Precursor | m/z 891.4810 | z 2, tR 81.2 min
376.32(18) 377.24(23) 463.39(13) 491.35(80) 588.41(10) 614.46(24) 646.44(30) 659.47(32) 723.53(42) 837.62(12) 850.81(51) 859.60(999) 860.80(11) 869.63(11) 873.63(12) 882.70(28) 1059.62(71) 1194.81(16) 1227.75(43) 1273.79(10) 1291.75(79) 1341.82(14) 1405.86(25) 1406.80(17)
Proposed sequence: [+229.1629]-FNPPTGTDTM[+15.9949]VK[+229.1629] (0.90)
Modifications: a TMT 6/10/11-plex tag on the N-terminus, oxidation on M10 and a TMT 6/10/11-plex tag on K12; Molecular formula: C73[13C]8H130N16[15N]2O24S; Matched intensity: 27%; Taxon: Homo sapiens; Precursor neutral mass: 1780.947 Da; Residues whose order the peaks leave open: P4-D8, T9-V11
Assigned peaks:
376.32,y1
377.24,b1
463.39,a2
491.35,b2
588.41,b3
646.44,y10(2+)
723.53,y4
882.70,prec-H2O(2+)
1059.62,b8
1273.79,y10-H2O
1291.75,y10
1405.86,y11
1406.80,b11

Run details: Derived from Homo sapiens. The sample was digested using trypsin. Precursors were fragmented using CID; instrument: Orbitrap Fusion Lumos. The fragment scans are low resolution (about ±0.5 m/z).